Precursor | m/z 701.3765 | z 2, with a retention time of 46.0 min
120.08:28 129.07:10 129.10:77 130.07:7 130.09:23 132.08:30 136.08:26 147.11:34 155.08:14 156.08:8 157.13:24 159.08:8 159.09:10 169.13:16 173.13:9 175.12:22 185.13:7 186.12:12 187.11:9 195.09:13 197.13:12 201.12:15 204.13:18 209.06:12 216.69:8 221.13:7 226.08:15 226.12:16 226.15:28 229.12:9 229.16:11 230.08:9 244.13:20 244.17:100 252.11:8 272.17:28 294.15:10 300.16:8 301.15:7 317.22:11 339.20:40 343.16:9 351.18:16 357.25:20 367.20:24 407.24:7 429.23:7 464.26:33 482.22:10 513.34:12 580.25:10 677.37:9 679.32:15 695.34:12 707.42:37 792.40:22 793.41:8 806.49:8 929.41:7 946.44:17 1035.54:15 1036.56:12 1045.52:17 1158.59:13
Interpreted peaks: 147.11 = y1, 244.17 = y2, 357.25 = y3, 513.34 = y5, 707.42 = y7, 806.49 = y8, 367.20 = b4, 482.22 = b5, 695.34 = b7, 946.44 = b10, 1045.52 = b11, 1158.59 = b12, 129.10 = y1-H2O, 130.09 = y1-NH3, 226.15 = y2-H2O, 929.41 = b10-NH3, 155.08 = a2, 226.12 = a3, 339.20 = a4, 252.11 = int. GHG, 294.15 = int. VGH, 300.16 = int. AID, 343.16 = int. IDN, 351.18 = int. VGHG
Peptide: (pyro)-QAAIDNVGHGVLPK (firm)
Molecular formula: C62H100N18O19 | Calculated mass: 1400.7412 Da | Mass error: -2.0 ppm | Explained intensity: 50% | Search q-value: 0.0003 | Measured neutral mass: 1400.738 Da | Residues the ladder does not order: Q1-I4, G8-H9

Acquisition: Recorded for this sample: material: conidial surface peptides (trypsin shaving); medium: potato dextrose agar. Protease for the digest: trypsin. Instrument used: Q Exactive HF.